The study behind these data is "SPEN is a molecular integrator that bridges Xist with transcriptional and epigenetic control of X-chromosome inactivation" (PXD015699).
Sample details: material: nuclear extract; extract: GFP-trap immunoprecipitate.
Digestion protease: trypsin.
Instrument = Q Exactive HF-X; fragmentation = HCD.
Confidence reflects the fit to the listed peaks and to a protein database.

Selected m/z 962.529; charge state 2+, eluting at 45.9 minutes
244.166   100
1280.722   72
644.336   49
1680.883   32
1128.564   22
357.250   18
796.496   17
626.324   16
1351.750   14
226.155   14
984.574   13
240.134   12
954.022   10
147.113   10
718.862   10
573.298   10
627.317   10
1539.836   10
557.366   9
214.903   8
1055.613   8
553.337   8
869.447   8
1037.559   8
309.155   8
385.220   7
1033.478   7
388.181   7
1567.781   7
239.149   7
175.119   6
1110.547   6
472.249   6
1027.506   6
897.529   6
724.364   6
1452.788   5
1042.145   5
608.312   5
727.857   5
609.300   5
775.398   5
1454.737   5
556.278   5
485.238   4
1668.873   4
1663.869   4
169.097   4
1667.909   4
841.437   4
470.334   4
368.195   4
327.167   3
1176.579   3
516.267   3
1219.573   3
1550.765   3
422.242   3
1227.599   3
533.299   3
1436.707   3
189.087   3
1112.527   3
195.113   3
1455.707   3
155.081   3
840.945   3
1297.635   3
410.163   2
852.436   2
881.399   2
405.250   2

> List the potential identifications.
KQQSTAPQASTPAASLLPK (near certain, 99%)

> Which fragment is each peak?
y1	147.11
internal AP	169.10
internal ST	189.09
y2-H2O	226.16
b2-H2O	239.15
b2-NH3	240.13
y2	244.17
internal PAAS	327.17
y3	357.25
b3-NH3	368.20
b3	385.22
internal QSTA	388.18
y4	470.33
b4	472.25
internal PQAST	485.24
internal PAASLL	553.34
b5-NH3	556.28
y5	557.37
b5	573.30
b6-H2O	626.32
b6-NH3	627.32
b6	644.34
b15-H2O^2+	718.86
b7-NH3	724.36
b15^2+	727.86
b16-H2O^2+	775.40
y8	796.50
b17^2+	840.95
b8-NH3	852.44
b8	869.45
y9	897.53
p-NH3^2+	954.02
y10	984.57
b10	1027.51
y11	1055.61
b11-H2O	1110.55
b11	1128.56
y13	1280.72
y14	1351.75
b15-H2O	1436.71
y15	1452.79
b15	1454.74
y16	1539.84
b16-NH3	1550.77
b16	1567.78
b17-NH3	1663.87
y17	1667.91
b17	1680.88

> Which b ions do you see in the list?
b3, b4, b5, b6, b8, b10, b11, b15, b16 and b17.

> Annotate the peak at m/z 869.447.
m/z 869.447 is assigned as b8, that is, the first 8 residues (KQQSTAPQ), charge 1+.

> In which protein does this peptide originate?
Zinc finger protein 592 (Znf592, Q8BHZ4), residues 483 to 501; the same sequence is also encoded elsewhere (other genes: 1).